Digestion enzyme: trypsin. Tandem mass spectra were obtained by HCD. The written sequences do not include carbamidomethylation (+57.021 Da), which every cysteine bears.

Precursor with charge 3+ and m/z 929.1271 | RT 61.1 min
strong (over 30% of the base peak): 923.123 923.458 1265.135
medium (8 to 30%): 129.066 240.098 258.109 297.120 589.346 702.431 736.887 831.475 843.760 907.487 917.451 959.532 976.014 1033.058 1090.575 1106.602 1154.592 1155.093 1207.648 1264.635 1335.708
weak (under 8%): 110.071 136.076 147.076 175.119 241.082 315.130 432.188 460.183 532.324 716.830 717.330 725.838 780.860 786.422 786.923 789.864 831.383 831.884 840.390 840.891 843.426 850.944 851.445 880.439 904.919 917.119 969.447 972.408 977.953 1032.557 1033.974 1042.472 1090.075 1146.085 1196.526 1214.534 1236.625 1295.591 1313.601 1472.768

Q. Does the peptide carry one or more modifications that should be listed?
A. None to report.

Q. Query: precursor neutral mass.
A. It is 2784.359 Da, since (m/z − 1.00728) × 3 gives that value.

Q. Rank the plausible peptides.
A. EQGYEDLHLEVHQTFQELGPIFR - 99%

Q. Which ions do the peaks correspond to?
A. imm. H (110.071); imm. Y (136.076); y1 (175.119); b2-H2O (240.098); b2-NH3 (241.082); b2 (258.109); b3-H2O (297.120); b3 (315.130); b4-H2O (460.183); y4 (532.324); y5 (589.346); y6 (702.431); b12-H2O²⁺ (716.830); b12-H2O²⁺ 13C (717.330); b12²⁺ (725.838); y12²⁺ (736.887); b13-H2O²⁺ (780.860); y13²⁺ (786.422); y13²⁺ 13C (786.923); b13²⁺ (789.864); b14-H2O²⁺ (831.383); y7 (831.475); b14-H2O²⁺ 13C (831.884); b14²⁺ (840.390); b14²⁺ 13C (840.891); y21³⁺ (843.426); y21³⁺ 13C (843.760); y14²⁺ (850.944); y14²⁺ 13C (851.445); b15-H2O²⁺ (904.919); y15²⁺ (907.487); p-H2O³⁺ (923.123); p-NH3³⁺ (923.458); y8 (959.532); b16-NH3²⁺ (969.447); b8 (972.408); y16²⁺ (976.014); b16²⁺ (977.953); y17²⁺ (1032.557); y17²⁺ 13C (1033.058); b17²⁺ (1042.472); y18²⁺ (1090.075); y18²⁺ 13C (1090.575); y9 (1106.602); y19-NH3²⁺ (1146.085); y19²⁺ (1154.592); y19²⁺ 13C (1155.093); b10-H2O (1196.526); y10 (1207.648); b10 (1214.534); y21²⁺ (1264.635); y21²⁺ 13C (1265.135); b11-H2O (1295.591); b11 (1313.601); y11 (1335.708); y12 (1472.768)